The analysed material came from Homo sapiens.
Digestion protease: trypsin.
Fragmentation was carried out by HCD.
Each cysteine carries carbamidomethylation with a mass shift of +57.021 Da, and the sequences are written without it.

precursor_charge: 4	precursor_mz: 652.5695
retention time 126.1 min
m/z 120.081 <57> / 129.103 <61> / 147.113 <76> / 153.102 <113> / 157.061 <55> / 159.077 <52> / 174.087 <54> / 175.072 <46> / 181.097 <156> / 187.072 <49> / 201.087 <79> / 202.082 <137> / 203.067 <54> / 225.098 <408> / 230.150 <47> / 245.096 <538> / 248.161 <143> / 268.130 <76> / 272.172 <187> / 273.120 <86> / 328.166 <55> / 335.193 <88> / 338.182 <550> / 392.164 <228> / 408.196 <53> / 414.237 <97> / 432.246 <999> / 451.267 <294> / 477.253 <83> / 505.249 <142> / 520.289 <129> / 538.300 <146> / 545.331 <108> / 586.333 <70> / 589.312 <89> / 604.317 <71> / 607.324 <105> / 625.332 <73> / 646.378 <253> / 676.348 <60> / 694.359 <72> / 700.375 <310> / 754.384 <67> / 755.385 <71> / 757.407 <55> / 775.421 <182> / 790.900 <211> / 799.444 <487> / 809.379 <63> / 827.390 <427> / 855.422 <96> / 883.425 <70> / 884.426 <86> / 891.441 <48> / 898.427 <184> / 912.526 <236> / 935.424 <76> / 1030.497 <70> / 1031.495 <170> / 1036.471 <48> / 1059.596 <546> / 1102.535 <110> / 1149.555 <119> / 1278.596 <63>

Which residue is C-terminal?
K, lysine.

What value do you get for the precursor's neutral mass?
It comes to 2606.249 Da, via (m/z − 1.00728) × 4.

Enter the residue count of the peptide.
Residue count: 24.

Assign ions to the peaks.
  129.103 y1-H2O
  147.113 y1
  157.061 internal-SS-H2O
  159.077 internal-DA-CO
  175.072 internal-SS
  187.072 internal-DA
  201.087 internal-AE
  203.067 internal-SD
  225.098 b2
  230.150 y2-H2O
  248.161 y2
  335.193 y3
  338.182 b3
  414.237 y4-H2O
  432.246 y4
  451.267 b4
  520.289 b5-H2O
  538.300 b5
  545.331 y5
  607.324 b6-H2O
  625.332 b6
  646.378 y6
  694.359 b7-H2O
  757.407 y7-H2O
  775.421 y7
  790.900 y14 2+
  809.379 b8-H2O
  827.390 b8
  855.422 y15 2+
  898.427 b9

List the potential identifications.
SHLLSSSDAEGNYRDSLETLPSTK
Estimated probability: 0.99
Alternatives: n/a

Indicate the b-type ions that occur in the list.
b2, b3, b4, b5, b6, b8 and b9.